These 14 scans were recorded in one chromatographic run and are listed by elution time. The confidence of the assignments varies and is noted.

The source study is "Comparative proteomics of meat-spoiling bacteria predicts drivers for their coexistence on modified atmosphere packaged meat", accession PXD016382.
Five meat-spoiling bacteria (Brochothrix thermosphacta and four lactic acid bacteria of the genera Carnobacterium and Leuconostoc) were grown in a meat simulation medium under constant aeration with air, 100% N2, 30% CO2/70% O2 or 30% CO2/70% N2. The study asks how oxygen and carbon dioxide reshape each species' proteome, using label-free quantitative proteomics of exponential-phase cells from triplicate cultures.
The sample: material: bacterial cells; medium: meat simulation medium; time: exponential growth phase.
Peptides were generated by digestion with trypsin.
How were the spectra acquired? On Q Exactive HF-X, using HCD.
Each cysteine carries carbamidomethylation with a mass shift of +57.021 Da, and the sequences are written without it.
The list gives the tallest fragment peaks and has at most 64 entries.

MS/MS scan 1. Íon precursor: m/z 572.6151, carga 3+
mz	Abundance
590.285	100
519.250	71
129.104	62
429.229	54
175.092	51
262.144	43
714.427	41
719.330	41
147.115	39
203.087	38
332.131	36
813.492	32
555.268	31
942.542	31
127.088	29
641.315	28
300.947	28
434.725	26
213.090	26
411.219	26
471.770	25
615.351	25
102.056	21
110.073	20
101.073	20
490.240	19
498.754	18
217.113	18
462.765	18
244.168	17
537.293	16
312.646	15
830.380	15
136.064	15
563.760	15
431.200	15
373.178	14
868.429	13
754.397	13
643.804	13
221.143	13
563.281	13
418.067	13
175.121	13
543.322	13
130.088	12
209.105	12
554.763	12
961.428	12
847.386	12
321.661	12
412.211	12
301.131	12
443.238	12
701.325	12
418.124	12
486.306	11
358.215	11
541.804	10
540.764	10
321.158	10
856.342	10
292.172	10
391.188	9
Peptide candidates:
- KYHPDINQEAGAEDK picked at isotope +1 0.99
Elemental formula: C73H111N21O27
Identified fragments: 101.073 imm(Q) | 102.056 imm(E) | 110.073 imm(H) | 129.104 y1-H2O | 130.088 y1-NH3 | 147.115 y1 | 213.090 PD internal | 262.144 y2 | 292.172 b2 | 301.131 YH internal | 312.646 b5-NH3^2 | 321.158 b5^2 | 321.661 b5^2 iso1 | 373.178 y3-H2O | 391.188 y3 | 411.219 b3-H2O | 429.229 b3 | 434.725 b7^2 | 490.240 b8-NH3^2 | 498.754 b8^2 | 519.250 y5 | 554.763 b9-NH3^2 | 555.268 b9-NH3^2 iso1 | 563.281 b9^2 | 590.285 y6 | 641.315 b5 | 643.804 y12^2 | 701.325 y7-H2O | 719.330 y7 | 754.397 b6 | 847.386 y8 | 868.429 b7 | 961.428 y9

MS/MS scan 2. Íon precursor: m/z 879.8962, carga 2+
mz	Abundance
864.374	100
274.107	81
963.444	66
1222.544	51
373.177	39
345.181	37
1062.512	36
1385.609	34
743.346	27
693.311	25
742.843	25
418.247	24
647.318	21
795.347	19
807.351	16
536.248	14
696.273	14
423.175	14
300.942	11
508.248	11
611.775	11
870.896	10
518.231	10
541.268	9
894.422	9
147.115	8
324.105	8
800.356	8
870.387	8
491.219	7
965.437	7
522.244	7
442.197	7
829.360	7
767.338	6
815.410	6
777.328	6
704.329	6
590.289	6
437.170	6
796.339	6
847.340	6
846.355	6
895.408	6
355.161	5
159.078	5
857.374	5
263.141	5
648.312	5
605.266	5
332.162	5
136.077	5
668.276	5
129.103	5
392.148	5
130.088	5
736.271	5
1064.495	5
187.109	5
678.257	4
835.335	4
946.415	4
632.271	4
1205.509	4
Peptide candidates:
- TGDVYCVVGCGGDRDK picked at isotope +1 0.99
Elemental formula: C70H112N22O27S2
Identified fragments: 129.103 y1-H2O | 130.088 y1-NH3 | 136.077 imm(Y) | 147.115 y1 | 159.078 b2 | 263.141 VY internal | 274.107 b3 | 324.105 YC internal | 345.181 a4 | 355.161 b4-H2O | 373.177 b4 | 418.247 y3 | 423.175 VYC internal | 518.231 b5-H2O | 522.244 VYCV internal | 611.775 y11^2 | 647.318 y6 | 668.276 a6 | 678.257 b6-H2O | 693.311 y12^2 | 696.273 b6 | 742.843 y13^2 | 743.346 y13^2 iso1 | 777.328 b7-H2O | 795.347 b7 | 800.356 y14^2 | 807.351 y7 | 846.355 y8-H2O | 847.340 y8-NH3 | 864.374 y8 | 870.387 parent-H2O^2 | 870.896 parent-H2O^2 iso1 | 894.422 b8 | 946.415 y9-NH3 | 963.444 y9 | 1062.512 y10 | 1205.509 y11-NH3 | 1222.544 y11 | 1385.609 y12

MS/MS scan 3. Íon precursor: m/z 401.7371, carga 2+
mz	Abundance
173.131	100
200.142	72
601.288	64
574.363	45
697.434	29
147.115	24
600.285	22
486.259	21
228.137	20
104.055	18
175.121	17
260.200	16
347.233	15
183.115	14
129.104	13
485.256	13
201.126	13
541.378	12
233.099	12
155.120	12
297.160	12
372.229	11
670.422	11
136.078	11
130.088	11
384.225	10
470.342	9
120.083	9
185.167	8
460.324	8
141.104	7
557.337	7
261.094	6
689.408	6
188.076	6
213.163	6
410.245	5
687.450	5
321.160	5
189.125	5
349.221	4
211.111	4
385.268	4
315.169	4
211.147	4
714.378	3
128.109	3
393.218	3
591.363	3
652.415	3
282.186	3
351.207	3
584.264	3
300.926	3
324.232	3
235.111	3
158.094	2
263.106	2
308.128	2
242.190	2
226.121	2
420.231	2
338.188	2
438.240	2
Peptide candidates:
- MEAPLLK picked at isotope +1 0.85
- other 0.15
Elemental formula: C36H64N8O10S
Identified fragments: 104.055 imm(M) | 129.104 y1-H2O | 130.088 y1-NH3 | 147.115 y1 | 233.099 a2 | 242.190 y2-H2O | 260.200 y2 | 261.094 b2 | 470.342 y4 | 541.378 y5 | 652.415 y6-H2O | 670.422 y6

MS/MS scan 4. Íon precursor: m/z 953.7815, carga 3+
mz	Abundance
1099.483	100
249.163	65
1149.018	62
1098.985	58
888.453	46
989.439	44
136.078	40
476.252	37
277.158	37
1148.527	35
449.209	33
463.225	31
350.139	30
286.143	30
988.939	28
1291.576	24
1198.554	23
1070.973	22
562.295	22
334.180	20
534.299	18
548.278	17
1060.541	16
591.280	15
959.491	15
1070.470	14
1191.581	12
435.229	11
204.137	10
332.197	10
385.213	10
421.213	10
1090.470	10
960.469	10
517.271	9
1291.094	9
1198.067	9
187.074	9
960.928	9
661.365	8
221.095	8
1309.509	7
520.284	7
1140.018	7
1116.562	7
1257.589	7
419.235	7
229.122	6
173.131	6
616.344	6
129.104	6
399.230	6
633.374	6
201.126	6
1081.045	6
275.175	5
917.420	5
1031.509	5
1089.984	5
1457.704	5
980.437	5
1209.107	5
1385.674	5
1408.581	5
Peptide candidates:
- IYGEVVGYGSTCDAGHMTAPSIDGSGAGK picked at isotope +2 0.99
Elemental formula: C120H185N33O44S2
Identified fragments: 129.104 y1-H2O | 136.078 imm(Y) | 173.131 SI-CO internal | 187.074 GE internal | 201.126 SI internal | 204.137 y2 | 221.095 YG internal | 229.122 EV internal | 249.163 a2 | 275.175 y3 | 277.158 b2 | 286.143 GEV internal | 332.197 y4 | 334.180 b3 | 350.139 YGE internal | 385.213 GEVV internal | 419.235 y5 | 435.229 a4 | 449.209 YGEV internal | 463.225 b4 | 476.252 y6 | 534.299 a5 | 562.295 b5 | 591.280 y7 | 661.365 b6 | 888.453 y10 | 959.491 y11 | 988.939 y21^2 | 989.439 y21^2 iso1 | 1060.541 y12 | 1070.470 y22^2 | 1070.973 y22^2 iso1 | 1089.984 y23-H2O^2 | 1090.470 y23-NH3^2 | 1098.985 y23^2 | 1099.483 y23^2 iso1 | 1148.527 y24^2 | 1191.581 y13 | 1291.094 y27^2 | 1385.674 y15

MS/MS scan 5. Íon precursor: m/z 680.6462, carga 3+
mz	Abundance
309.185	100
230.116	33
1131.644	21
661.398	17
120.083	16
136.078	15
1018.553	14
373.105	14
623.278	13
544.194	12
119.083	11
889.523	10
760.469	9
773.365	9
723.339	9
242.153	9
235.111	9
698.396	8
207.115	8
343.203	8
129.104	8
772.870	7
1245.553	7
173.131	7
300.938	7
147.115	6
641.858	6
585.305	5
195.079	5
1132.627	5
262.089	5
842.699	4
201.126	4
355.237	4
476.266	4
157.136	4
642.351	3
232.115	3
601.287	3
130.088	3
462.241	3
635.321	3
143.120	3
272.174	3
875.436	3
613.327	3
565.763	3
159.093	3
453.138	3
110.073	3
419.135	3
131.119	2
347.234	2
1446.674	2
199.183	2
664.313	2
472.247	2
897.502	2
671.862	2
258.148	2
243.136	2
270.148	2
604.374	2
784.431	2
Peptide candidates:
- YATCVSIN[Deamidated]DEICHGFPR 0.98
Elemental formula: C87H130N24O29S2
Identified fragments: 110.073 imm(H) | 120.083 imm(F) | 136.078 imm(Y) | 207.115 a2 | 235.111 b2 | 272.174 y2 | 476.266 y4 | 565.763 y9^2 | 613.327 y5 | 623.278 y10^2 | 723.339 y12^2 | 772.870 y13^2 | 773.365 y6 | 1245.553 y10

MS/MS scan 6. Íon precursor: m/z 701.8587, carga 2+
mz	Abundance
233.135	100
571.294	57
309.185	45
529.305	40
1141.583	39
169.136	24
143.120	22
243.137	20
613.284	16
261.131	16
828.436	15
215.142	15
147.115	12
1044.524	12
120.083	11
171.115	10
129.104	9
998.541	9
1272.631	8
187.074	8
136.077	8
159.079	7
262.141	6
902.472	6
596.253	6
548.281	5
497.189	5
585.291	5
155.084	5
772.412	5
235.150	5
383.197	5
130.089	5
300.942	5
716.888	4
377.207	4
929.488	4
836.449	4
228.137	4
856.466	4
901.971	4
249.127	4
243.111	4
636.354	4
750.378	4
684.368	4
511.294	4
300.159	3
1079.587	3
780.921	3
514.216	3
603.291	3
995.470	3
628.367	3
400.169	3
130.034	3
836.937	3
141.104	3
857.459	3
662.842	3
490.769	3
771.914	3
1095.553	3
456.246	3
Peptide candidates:
- M[Oxidation]IPGMNNVPGLDK picked at isotope +1 0.99
Elemental formula: C59H100N16O19S2
Identified fragments: 129.104 y1-H2O | 130.089 y1-NH3 | 143.120 GL-CO internal | 147.115 y1 | 155.084 PG internal | 171.115 GL internal | 233.135 a2 | 261.131 b2 | 262.141 y2 | 383.197 PGLD internal | 400.169 PGMN internal | 511.294 y5-H2O | 514.216 PGMNN internal | 529.305 y5 | 571.294 y11^2 | 613.284 PGMNNV internal | 628.367 y6 | 856.466 y8 | 1044.524 y10 | 1141.583 y11

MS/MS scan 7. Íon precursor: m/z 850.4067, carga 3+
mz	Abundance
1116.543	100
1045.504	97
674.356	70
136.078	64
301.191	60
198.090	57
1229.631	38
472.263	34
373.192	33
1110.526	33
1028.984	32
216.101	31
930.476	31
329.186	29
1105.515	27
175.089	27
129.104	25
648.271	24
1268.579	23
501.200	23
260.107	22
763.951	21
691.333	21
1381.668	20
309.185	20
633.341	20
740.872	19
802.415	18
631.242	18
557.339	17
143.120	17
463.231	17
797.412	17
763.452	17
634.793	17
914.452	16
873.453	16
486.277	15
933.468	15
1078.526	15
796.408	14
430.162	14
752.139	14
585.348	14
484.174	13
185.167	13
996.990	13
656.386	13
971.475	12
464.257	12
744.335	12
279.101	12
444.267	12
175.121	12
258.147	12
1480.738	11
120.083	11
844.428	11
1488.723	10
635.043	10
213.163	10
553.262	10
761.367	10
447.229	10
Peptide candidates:
- ASGLYDNSM[Oxidation]IVLYGDHYGISNSR picked at isotope +1 0.99
Elemental formula: C110H166N30O38S
Identified fragments: 136.078 imm(Y) | 175.121 y1 | 198.090 b3-H2O | 216.101 b3 | 258.147 SGL internal | 301.191 a4 | 329.186 b4 | 463.231 y4 | 553.262 y10^2 | 633.341 y6 | 634.793 y11^2 | 691.333 y12^2 | 740.872 y13^2 | 796.408 y7 | 797.412 y14^2 | 914.452 y16^2 | 933.468 y8 | 971.475 y17^2 | 996.990 y18-CH4SO^2 | 1028.984 y18^2 | 1078.526 y19-CH4SO^2 | 1105.515 y10 | 1110.526 y19^2 | 1268.579 y11 | 1381.668 y12 | 1480.738 y13

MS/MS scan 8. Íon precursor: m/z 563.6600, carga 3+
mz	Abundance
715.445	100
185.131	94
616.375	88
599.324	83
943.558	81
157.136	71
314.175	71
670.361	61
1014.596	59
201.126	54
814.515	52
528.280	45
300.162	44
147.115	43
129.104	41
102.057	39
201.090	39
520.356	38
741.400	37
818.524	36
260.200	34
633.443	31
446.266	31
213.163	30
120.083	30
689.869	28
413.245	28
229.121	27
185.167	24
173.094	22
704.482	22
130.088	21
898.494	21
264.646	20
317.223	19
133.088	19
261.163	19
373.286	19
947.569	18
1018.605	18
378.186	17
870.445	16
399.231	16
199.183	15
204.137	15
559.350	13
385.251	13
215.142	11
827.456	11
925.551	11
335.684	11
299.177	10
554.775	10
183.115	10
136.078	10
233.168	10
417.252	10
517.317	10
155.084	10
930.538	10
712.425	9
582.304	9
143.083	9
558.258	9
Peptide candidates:
- KAAEQAAAENALFIIK picked at isotope +1 0.99
Elemental formula: C76H126N20O23
Identified fragments: 102.057 imm(E) | 120.083 imm(F) | 129.104 y1-H2O | 130.088 y1-NH3 | 147.115 y1 | 183.115 b2-NH3 | 260.200 y2 | 264.646 b5^2 | 299.177 NAL internal | 300.162 b6^2 | 317.223 y5^2 | 335.684 b7^2 | 373.286 y3 | 520.356 y4 | 528.280 b5 | 599.324 b6 | 633.443 y5 | 670.361 b7 | 704.482 y6 | 741.400 b8 | 818.524 y7 | 870.445 b9 | 930.538 y8-NH3 | 947.569 y8 | 1018.605 y9

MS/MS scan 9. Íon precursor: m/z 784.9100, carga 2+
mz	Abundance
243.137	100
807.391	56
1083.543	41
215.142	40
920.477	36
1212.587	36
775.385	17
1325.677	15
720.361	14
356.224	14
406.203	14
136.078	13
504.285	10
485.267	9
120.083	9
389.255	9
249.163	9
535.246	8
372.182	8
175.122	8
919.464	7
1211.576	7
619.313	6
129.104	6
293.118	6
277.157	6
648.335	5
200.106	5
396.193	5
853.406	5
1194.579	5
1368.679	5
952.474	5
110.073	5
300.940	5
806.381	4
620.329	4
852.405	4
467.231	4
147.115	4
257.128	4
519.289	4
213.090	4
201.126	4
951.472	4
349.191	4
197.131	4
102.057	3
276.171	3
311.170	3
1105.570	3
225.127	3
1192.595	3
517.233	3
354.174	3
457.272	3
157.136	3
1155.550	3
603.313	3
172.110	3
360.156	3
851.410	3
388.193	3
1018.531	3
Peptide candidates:
- IEIEYLSTDDLTR picked at isotope +1 0.99
Elemental formula: C68H110N16O26
Identified fragments: 102.057 imm(E) | 136.078 imm(Y) | 175.122 y1 | 201.126 LS internal | 215.142 a2 | 225.127 b2-H2O | 243.137 b2 | 249.163 YL-CO internal | 276.171 y2 | 277.157 YL internal | 293.118 EY internal | 354.174 EIE-H2O internal | 356.224 b3 | 372.182 EIE internal | 388.193 IEY-H2O internal | 389.255 y3 | 406.203 IEY internal | 457.272 a4 | 485.267 b4 | 504.285 y4 | 519.289 IEYL internal | 535.246 EIEY internal | 619.313 y5 | 648.335 b5 | 720.361 y6 | 807.391 y7 | 920.477 y8 | 1083.543 y9 | 1194.579 y10-H2O | 1212.587 y10 | 1325.677 y11

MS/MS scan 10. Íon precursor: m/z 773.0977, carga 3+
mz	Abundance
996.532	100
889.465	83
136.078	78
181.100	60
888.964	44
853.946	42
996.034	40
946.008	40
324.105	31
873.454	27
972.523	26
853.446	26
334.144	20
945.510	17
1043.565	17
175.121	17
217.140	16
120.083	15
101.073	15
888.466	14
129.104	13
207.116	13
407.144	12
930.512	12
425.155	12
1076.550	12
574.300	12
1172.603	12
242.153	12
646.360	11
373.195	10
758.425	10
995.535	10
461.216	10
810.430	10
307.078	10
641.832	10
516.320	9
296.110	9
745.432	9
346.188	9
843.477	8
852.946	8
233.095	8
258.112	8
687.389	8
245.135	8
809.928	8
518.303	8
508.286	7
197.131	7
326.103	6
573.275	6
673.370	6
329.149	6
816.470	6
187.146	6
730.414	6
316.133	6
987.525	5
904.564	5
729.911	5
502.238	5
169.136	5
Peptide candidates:
- IKYGLTQSFSFINAVQSANVK picked at isotope +2 0.85
- other 0.15
Elemental formula: C106H167N27O31
Identified fragments: 101.073 imm(Q) | 120.083 imm(F) | 129.104 y1-H2O | 136.078 imm(Y) | 518.303 y5 | 646.360 y6 | 745.432 y7 | 816.470 y8 | 930.512 y9

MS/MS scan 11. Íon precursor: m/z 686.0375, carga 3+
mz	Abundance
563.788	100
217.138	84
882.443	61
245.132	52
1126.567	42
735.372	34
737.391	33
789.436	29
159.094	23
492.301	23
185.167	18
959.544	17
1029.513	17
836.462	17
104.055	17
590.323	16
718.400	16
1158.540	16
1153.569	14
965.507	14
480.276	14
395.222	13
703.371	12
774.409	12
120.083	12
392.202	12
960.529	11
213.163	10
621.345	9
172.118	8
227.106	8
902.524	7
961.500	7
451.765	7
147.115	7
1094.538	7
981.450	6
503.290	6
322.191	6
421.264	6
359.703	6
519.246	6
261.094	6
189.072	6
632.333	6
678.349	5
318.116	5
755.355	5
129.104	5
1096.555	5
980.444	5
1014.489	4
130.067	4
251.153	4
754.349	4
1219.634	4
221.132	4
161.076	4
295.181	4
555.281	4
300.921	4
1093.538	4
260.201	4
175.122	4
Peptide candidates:
- HLAVAPEALGMEVFSDQIK picked at isotope +1 0.99
Elemental formula: C92H147N23O28S
Identified fragments: 104.055 imm(M) | 120.083 imm(F) | 129.104 y1-H2O | 147.115 y1 | 251.153 b2 | 260.201 y2 | 295.181 b6^2 | 318.116 GME internal | 322.191 b3 | 359.703 b7^2 | 395.222 b8^2 | 421.264 b4 | 451.765 b9^2 | 480.276 b10^2 | 492.301 b5 | 503.290 y4 | 590.323 y5 | 718.400 b7 | 737.391 y6 | 789.436 b8 | 836.462 y7 | 902.524 b9 | 959.544 b10 | 965.507 y8 | 1096.555 y9 | 1153.569 y10 | 1219.634 b12

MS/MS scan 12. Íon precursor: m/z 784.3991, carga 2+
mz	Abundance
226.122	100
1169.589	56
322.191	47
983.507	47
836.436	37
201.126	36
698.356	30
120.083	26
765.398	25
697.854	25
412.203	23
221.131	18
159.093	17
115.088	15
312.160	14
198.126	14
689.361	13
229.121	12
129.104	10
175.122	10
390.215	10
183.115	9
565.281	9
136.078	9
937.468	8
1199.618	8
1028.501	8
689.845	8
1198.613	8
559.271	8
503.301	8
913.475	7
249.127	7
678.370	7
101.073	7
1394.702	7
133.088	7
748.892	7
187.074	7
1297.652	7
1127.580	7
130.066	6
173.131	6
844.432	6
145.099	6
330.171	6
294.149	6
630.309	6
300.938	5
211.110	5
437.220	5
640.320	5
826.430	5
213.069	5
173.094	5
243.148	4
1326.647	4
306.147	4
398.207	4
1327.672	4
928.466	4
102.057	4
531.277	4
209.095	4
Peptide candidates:
- ATPQWFASIQDFR picked at isotope +1 0.99
Elemental formula: C73H103N19O20
Identified fragments: 101.073 imm(Q) | 120.083 imm(F) | 145.099 a2 | 159.093 imm(W) | 173.094 b2 | 173.131 SI-CO internal | 175.122 y1 | 183.115 SI-H2O internal | 198.126 PQ-CO internal | 201.126 SI internal | 226.122 PQ internal | 306.147 FAS internal | 322.191 y2 | 398.207 b4 | 412.203 PQW internal | 437.220 y3 | 559.271 PQWF internal | 565.281 y4 | 630.309 PQWFA internal | 640.320 y10-H2O^2 | 678.370 y5 | 697.854 y11^2 | 698.356 y11^2 iso1 | 765.398 y6 | 836.436 y7 | 983.507 y8 | 1169.589 y9 | 1297.652 y10 | 1394.702 y11

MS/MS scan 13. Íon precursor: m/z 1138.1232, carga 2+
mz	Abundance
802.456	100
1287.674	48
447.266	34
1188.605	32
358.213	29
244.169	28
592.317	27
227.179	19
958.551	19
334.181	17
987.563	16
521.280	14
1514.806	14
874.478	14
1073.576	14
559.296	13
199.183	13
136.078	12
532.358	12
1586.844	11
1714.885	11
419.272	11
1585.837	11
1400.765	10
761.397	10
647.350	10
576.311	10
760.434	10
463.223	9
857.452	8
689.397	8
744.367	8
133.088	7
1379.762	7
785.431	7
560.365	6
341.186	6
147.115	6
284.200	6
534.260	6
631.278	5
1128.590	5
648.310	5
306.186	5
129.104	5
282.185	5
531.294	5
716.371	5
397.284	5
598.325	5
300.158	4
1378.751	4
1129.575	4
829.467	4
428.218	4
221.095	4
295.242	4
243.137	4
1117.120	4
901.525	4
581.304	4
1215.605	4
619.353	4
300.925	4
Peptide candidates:
- ILYGIEANIVDDGVPIAYNPK picked at isotope +1 0.99
Elemental formula: C105H164N24O32
Identified fragments: 129.104 y1-H2O | 136.078 imm(Y) | 147.115 y1 | 199.183 a2 | 221.095 YG internal | 227.179 b2 | 243.137 IE internal | 244.169 y2 | 282.185 PIA internal | 300.158 GIE internal | 334.181 LYG internal | 341.186 y3-NH3 | 358.213 y3 | 419.272 a4 | 428.218 IEAN internal | 447.266 b4 | 463.223 YGIE internal | 521.280 y4 | 559.296 PIAYN internal | 592.317 y5 | 689.397 b6 | 760.434 b7 | 785.431 y7-NH3 | 802.456 y7 | 857.452 b8-NH3 | 874.478 b8 | 901.525 y8 | 958.551 y9 | 987.563 b9 | 1073.576 y10 | 1188.605 y11 | 1287.674 y12 | 1400.765 y13 | 1514.806 y14 | 1585.837 y15 | 1586.844 y15 iso1 | 1714.885 y16

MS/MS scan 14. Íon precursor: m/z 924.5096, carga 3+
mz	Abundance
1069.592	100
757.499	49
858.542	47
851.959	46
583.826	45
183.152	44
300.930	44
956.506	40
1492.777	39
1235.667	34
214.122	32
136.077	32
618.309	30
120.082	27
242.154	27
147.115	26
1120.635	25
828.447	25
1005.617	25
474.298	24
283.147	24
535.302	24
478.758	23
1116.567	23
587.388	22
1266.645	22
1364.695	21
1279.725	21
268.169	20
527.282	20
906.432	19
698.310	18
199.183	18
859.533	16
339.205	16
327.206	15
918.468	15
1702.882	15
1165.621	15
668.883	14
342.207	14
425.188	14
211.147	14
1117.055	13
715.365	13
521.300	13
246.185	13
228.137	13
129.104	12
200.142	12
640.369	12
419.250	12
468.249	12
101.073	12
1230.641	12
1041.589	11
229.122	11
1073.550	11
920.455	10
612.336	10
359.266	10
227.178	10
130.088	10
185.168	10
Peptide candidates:
- LQAN[Ammonia-loss]AHPIQLPIGAEDDFTGIIDLVK 0.70
- other 0.30
Identified fragments: 101.073 imm(Q) | 120.082 imm(F) | 129.104 y1-H2O | 130.088 y1-NH3 | 147.115 y1 | 183.152 PI-CO internal | 199.183 II-CO internal | 211.147 PI internal | 227.178 II internal | 229.122 ID internal | 242.154 b2 | 246.185 y2 | 268.169 PIG internal | 339.205 PIQ internal | 342.207 IID internal | 359.266 y3 | 468.249 PIGAE internal | 474.298 y4 | 478.758 b9^2 | 535.302 b10^2 | 583.826 b11^2 | 587.388 y5 | 618.309 b6 | 640.369 b12^2 | 668.883 b13^2 | 715.365 b7 | 757.499 y7 | 828.447 b8 | 851.959 y16^2 | 858.542 y8 | 956.506 b9 | 1005.617 y9 | 1069.592 b10 | 1120.635 y10 | 1235.667 y11 | 1279.725 b12 | 1364.695 y12 | 1492.777 y14